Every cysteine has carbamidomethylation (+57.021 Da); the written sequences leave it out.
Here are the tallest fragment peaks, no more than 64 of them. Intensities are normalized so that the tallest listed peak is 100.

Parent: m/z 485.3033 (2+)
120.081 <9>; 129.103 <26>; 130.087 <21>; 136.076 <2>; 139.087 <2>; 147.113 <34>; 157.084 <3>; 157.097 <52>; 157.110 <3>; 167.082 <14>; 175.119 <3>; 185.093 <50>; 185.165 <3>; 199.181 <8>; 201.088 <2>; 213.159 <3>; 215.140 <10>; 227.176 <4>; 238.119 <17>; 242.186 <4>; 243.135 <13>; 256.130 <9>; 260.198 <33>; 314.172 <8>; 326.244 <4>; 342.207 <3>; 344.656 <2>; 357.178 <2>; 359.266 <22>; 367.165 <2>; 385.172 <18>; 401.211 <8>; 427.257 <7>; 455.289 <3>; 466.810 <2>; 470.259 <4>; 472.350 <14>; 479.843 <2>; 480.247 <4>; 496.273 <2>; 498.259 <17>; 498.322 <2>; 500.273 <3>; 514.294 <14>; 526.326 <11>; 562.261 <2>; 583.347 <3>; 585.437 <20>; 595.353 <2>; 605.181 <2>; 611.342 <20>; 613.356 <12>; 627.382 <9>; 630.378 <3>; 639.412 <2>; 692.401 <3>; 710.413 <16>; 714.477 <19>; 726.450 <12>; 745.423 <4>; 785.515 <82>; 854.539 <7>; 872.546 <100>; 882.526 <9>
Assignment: PSAEIIVLK
ID confidence: very strong, 99%
Formula: C45H80N10O13
Protein match: Ubiquitin carboxyl-terminal hydrolase 28 (USP28, Q96RU2)
Residues: 1036-1044
Taxon: Homo sapiens
Neutral mass: 968.592 Da
Residues whose order the peaks leave open: none
Interpreted peaks:
120.081 <9> ?; 129.103 <26> y1-H2O; 130.087 <21> y1-NH3; 136.076 <2> ?; 139.087 <2> ?; 147.113 <34> y1; 157.084 <3> ?; 157.097 <52> a2; 157.110 <3> ?; 167.082 <14> b2-H2O; 175.119 <3> ?; 185.093 <50> b2; 185.165 <3> int. IV-CO; 199.181 <8> int. II-CO; 201.088 <2> int. AE; 213.159 <3> int. IV; 215.140 <10> int. EI-CO; 227.176 <4> int. II; 238.119 <17> b3-H2O; 242.186 <4> y2-H2O; 243.135 <13> int. EI; 256.130 <9> b3; 260.198 <33> y2; 314.172 <8> int. AEI; 326.244 <4> int. IIV; 342.207 <3> ?; 344.656 <2> ?; 357.178 <2> a4; 359.266 <22> y3; 367.165 <2> b4-H2O; 385.172 <18> b4; 401.211 <8> ?; 427.257 <7> int. AEII; 455.289 <3> int. EIIV; 466.810 <2> ?; 470.259 <4> a5; 472.350 <14> y4; 479.843 <2> ?; 480.247 <4> b5-H2O; 496.273 <2> ?; 498.259 <17> b5; 498.322 <2> ?; 500.273 <3> ?; 514.294 <14> ?; 526.326 <11> ?; 562.261 <2> ?; 583.347 <3> a6; 585.437 <20> y5; 595.353 <2> ?; 605.181 <2> ?; 611.342 <20> b6; 613.356 <12> ?; 627.382 <9> ?; 630.378 <3> ?; 639.412 <2> ?; 692.401 <3> b7-H2O; 710.413 <16> b7; 714.477 <19> y6; 726.450 <12> ?; 745.423 <4> ?; 785.515 <82> y7; 854.539 <7> y8-H2O; 872.546 <100> y8; 882.526 <9> ?

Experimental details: Organism(s): Homo sapiens. Fragmented by HCD.